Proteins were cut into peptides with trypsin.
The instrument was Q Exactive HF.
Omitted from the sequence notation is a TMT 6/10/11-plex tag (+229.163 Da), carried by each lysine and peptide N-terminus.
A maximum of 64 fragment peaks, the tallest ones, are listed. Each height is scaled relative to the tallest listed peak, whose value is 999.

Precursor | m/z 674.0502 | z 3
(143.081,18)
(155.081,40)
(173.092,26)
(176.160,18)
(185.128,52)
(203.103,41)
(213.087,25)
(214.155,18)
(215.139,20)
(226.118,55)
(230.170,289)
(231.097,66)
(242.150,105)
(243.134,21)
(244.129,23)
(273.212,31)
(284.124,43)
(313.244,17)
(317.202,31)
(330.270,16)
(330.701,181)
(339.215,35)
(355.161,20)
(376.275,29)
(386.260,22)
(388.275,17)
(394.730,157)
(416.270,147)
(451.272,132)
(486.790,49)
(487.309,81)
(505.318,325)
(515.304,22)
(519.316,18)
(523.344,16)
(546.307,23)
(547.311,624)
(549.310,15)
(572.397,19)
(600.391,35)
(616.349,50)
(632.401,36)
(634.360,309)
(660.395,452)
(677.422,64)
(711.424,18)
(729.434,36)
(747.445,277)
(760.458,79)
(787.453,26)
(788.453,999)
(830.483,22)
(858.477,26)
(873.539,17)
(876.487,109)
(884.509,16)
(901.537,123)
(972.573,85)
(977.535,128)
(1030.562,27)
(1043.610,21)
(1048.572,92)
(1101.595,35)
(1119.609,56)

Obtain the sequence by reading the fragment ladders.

The 3+ precursor ion, m/z 674.0502, has neutral mass 2019.129 Da.

y ions, from the C-terminus, starting at water plus a proton (19.018):
y2 505.318: +486.300 = possibly E + K(+229.16) (order not shown)
y3 634.360: +129.042 = E
y4 747.445: +113.085 = L/I
y5 876.487: +129.042 = E
y6 977.535: +101.048 = T
y7 1048.572: +71.037 = A
y8 1119.609: +71.037 = A
Beyond the last y ion, up to the whole peptide (MH+): 900.53 = an unassigned stretch

b series, read from the N-terminus, starting from a proton (1.007):
b1 317.202: +316.195 = S with the terminal +229.16
b2 416.270: +99.068 = V
b3 547.311: +131.041 = M
b4 660.395: +113.084 = L/I
b5 788.453: +128.058 = Q
b6 901.537: +113.084 = L/I
b7 972.573: +71.036 = A
b8 1043.610: +71.037 = A

Together the steps give SVMLQLAATELE{486.300}, with each open stretch written as its mass. Mass does not tell L from I, so L stands for either.

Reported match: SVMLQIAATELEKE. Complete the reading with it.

K(+229.16)E weighs 486.300, for the gap of 486.300.
Its calculated mass is 2019.133 Da, and the precursor gives 2019.129.

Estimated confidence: firm, 99%
Peak assignments: 505.318: y2, 634.360: y3, 747.445: y4, 876.487: y5, 977.535: y6, 1048.572: y7, 1119.609: y8, 317.202: b1, 416.270: b2, 547.311: b3, 660.395: b4, 788.453: b5, 901.537: b6, 972.573: b7, 1043.610: b8, 487.309: y2-H2O, 616.349: y3-H2O, 729.434: y4-H2O, 858.477: y5-H2O, 1030.562: y7-H2O, 1101.595: y8-H2O, 884.509: b6-NH3, 388.275: a2, 519.316: a3, 632.401: a4, 760.458: a5, 873.539: a6, 143.081: AA internal, 155.081: AT-H2O internal, 173.092: AT internal, 185.128: IA internal, 203.103: TE-CO internal, 213.087: TE-H2O internal, 214.155: LQ-CO internal, 215.139: EL-CO internal, 226.118: AAT-H2O internal, 231.097: TE internal, 242.150: LQ internal, 243.134: EL internal, 244.129: AAT internal, 600.391: LEK internal, 230.170: intact tag